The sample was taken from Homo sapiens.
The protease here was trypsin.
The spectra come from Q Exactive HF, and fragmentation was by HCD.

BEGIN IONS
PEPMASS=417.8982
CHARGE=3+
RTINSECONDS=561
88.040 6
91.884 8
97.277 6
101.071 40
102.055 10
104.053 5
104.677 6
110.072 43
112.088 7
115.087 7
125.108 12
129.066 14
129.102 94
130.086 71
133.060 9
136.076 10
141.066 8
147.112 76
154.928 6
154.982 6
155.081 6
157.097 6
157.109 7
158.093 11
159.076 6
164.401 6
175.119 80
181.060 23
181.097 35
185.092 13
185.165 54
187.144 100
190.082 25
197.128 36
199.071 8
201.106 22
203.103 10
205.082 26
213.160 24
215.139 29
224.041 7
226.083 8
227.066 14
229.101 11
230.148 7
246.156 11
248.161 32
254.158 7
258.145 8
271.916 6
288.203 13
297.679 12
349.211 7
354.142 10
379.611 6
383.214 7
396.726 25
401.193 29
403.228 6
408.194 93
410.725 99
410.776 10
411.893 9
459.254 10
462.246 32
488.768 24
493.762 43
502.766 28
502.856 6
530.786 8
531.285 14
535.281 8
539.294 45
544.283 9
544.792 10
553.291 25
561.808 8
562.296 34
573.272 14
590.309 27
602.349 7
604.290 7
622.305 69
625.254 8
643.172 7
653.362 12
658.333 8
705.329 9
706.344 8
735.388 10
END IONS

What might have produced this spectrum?
RRPPSPEPSTK [0.99]

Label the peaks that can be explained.
102.055 = E immonium, 112.088 = R-NH3 immonium, 129.102 = y1-H2O, 130.086 = y1-NH3, 147.112 = y1, 157.109 = b2^2, 230.148 = y2-H2O, 248.161 = y2, 254.158 = b4^2, 297.679 = b5^2, 410.725 = b7^2, 411.893 = p-H2O^3, 459.254 = b8^2, 493.762 = b9-H2O^2, 502.766 = b9^2, 539.294 = y10-H2O^2, 544.283 = b10-H2O^2, 553.291 = b10^2, 658.333 = y6

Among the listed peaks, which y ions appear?
y1, y2 and y6.

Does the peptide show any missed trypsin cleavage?
1 left uncut: after R1.

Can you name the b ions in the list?
b2, b4, b5, b7, b8, b9 and b10.

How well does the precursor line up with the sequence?
By calculation the m/z is 417.8983, which means an error of -0.3 ppm.